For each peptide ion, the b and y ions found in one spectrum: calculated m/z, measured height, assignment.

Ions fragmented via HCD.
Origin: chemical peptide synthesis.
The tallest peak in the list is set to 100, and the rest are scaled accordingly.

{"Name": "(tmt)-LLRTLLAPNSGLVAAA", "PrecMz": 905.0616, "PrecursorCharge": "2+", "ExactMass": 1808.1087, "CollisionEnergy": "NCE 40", "mz_array": [161.092,232.129,343.254,456.338,554.376,611.398,612.439,654.914,683.424,713.487,739.966,789.501,825.019,826.571,939.655,1010.692,1221.788,1308.820,1365.842,1466.869,1478.926], "intensity_array": [6.00,2.00,6.00,8.00,7.00,18.99,3.00,27.00,100.00,1.00,31.01,7.00,2.00,4.00,9.00,17.00,3.00,1.00,13.00,1.00,3.00], "annotation": ["y2","y3","b1","b2","b8++","b9++","b3","b10++","b11++","b4","b12++","b13++","b14++","b5","b6","b7","b9","b10","b11","y15","b12"]}

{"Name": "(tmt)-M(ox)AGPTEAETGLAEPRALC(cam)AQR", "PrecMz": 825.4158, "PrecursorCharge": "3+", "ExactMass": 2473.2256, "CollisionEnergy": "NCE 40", "mz_array": [175.119,303.178,374.215,377.206,437.737,448.243,486.264,505.264,534.245,550.785,586.304,642.846,647.329,671.356,703.365,718.366,721.880,786.402,821.920,832.407,886.441,903.444,936.965,971.520,985.492,1014.002,1032.487,1049.521,1190.556,1341.706], "intensity_array": [56.98,5.00,6.00,12.00,2.00,6.00,100.00,11.00,11.00,2.00,3.00,2.00,10.00,9.00,5.00,20.00,23.00,4.00,20.00,11.00,11.00,6.00,4.00,20.00,15.00,20.00,4.00,31.01,4.00,2.00], "annotation": ["y1","y2","y3","b1","y7++","b2","y8++","b3","y4","y9++","y10++","y11++","y5","y12++","b5","y6","y13++","y14++","y15++","b6","y16++","b7","y17++","y8","y18++","y19++","b8","y20++","b10","y12"]}

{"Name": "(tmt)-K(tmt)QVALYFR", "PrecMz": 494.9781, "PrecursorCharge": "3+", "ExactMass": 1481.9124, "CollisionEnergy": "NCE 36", "mz_array": [175.119,294.218,322.187,358.247,407.781,443.300,485.251,499.842,581.373,587.428,598.335,654.908,669.372,715.487,768.440,814.555,885.592,896.499,998.676], "intensity_array": [60.01,15.00,6.00,33.01,34.01,79.00,8.00,100.00,50.98,4.00,9.00,15.00,24.00,2.00,13.00,2.00,4.00,18.01,5.00], "annotation": ["y1","b1++","y2","b2++","b3++","b4++","y3","b5++","b6++","b1","y4","b7++","y5","b2","y6","b3","b4","y7","b5"]}

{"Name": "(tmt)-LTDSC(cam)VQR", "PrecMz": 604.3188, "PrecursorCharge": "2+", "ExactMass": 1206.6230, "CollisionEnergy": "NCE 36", "mz_array": [175.119,303.178,343.254,402.246,444.302,559.329,646.361,649.309,764.336,806.392,865.383,905.460,1033.519], "intensity_array": [75.00,6.00,23.00,4.00,9.00,74.02,16.00,100.00,9.00,54.98,39.99,37.99,24.00], "annotation": ["y1","y2","b1","y3","b2","b3","b4","y5","y6","b5","y7","b6","b7"]}

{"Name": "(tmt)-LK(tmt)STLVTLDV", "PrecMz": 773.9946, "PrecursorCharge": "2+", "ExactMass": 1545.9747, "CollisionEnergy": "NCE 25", "mz_array": [233.113,343.254,346.197,447.245,501.342,546.313,550.876,601.400,657.942,715.455,1001.676,1100.744,1201.792], "intensity_array": [5.00,2.00,2.00,3.00,11.00,1.00,36.01,50.00,58.01,100.00,1.00,4.00,1.00], "annotation": ["y2","b1","y3","y4","b5++","y5","b6++","b7++","b8++","b9++","b5","b6","b7"]}

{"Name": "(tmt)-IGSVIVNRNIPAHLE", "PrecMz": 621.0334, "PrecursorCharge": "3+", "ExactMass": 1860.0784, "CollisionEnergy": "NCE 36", "mz_array": [148.060,261.145,343.254,398.203,487.308,534.840,566.293,586.376,591.861,648.404,696.930,699.460,732.448,798.529,800.978], "intensity_array": [4.00,10.00,6.00,8.00,2.00,5.00,5.00,7.00,17.00,25.00,16.00,5.00,100.00,2.00,11.00], "annotation": ["y1","y2","b1","y3","b3","b8++","y5","b4","b9++","b10++","b11++","b5","b12++","b6","b13++"]}

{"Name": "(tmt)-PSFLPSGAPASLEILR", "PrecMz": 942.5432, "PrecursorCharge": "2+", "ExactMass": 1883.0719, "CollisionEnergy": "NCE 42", "mz_array": [175.119,288.203,327.223,401.287,414.255,530.330,561.323,643.414,674.407,730.446,801.483,858.492,898.536,915.514,969.573,986.551,1026.594,1113.626,1154.641,1210.679,1241.673,1323.763,1470.832,1557.864,1709.968], "intensity_array": [66.99,11.00,3.00,33.01,100.00,6.00,99.02,4.00,56.01,5.00,2.00,4.00,15.00,12.00,4.00,28.00,6.00,5.00,1.00,45.00,1.00,8.00,3.00,3.00,3.00], "annotation": ["y1","y2","b1","y3","b2","y4","b3","y5","b4","y6","y7","b6","y8","b7","y9","b8","y10","y11","b10","y12","b11","y13","y14","y15","b15"]}

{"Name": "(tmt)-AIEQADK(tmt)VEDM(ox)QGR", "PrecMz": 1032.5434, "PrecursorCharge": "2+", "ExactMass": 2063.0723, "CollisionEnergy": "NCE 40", "mz_array": [175.119,232.140,301.207,360.199,414.291,507.234,543.334,607.861,622.261,657.395,671.393,721.916,742.430,779.430,857.457,1214.714,1313.783,1442.826,1557.852], "intensity_array": [26.46,11.77,100.00,19.12,44.12,19.12,52.93,7.35,2.94,4.41,30.88,5.88,16.17,36.77,60.30,16.17,8.83,4.41,16.17], "annotation": ["y1","y2","b1","y3","b2","y4","b3","b7++","y5","b8++","b4","b9++","b5","b10++","b6","b7","b8","b9","b10"]}

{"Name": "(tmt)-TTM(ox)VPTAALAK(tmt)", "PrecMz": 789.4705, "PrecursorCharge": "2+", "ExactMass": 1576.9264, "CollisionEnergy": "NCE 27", "mz_array": [331.218,376.276,432.266,447.313,450.789,560.397,579.301,631.434,678.369,702.471,803.519,876.470,900.572,947.507,999.640,1131.628,1146.675,1247.723], "intensity_array": [28.00,40.99,16.00,28.00,2.00,15.00,25.00,15.00,77.98,9.00,5.00,3.00,100.00,5.00,9.00,6.00,4.00,5.00], "annotation": ["b1","y1","b2","y2","y7++","y3","b3","y4","b4","y5","y6","b6","y7","b7","y8","b9","y9","y10"]}

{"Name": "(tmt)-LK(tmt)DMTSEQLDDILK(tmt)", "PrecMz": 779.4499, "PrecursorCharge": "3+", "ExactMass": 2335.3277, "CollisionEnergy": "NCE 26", "mz_array": [343.254,376.276,408.273,489.360,524.317,567.833,602.444,632.355,695.885,696.384,717.471,752.926,810.439,832.498,867.953,924.495,945.582,946.580,981.037,1073.640,1391.760,1521.803], "intensity_array": [8.00,73.00,99.02,96.00,17.00,16.00,60.01,45.00,9.00,100.00,58.01,100.00,91.02,64.01,100.00,58.98,23.00,10.00,32.01,9.00,7.00,10.00], "annotation": ["b1","y1","b3++","y2","b5++","b6++","y3","b7++","y10++","b8++","y4","b9++","b10++","y5","b11++","b12++","y6","b4","b13++","y7","b8","y11"]}

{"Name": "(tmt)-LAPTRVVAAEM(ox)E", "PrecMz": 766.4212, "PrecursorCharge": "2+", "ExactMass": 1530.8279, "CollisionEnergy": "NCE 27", "mz_array": [148.060,295.096,343.254,414.291,424.138,483.819,495.176,519.337,554.856,566.213,619.377,665.281,692.895,768.493,867.561,966.630,1037.667,1108.704,1118.551,1189.588,1237.747], "intensity_array": [7.00,30.00,50.00,64.01,8.00,13.00,9.00,8.00,17.00,14.00,100.00,5.00,97.02,6.00,6.00,23.00,15.00,20.00,54.98,47.00,27.00], "annotation": ["y1","y2","b1","b2","y3","b7++","y4","b8++","b9++","y5","b10++","y6","b11++","b5","b6","b7","b8","b9","y10","y11","b10"]}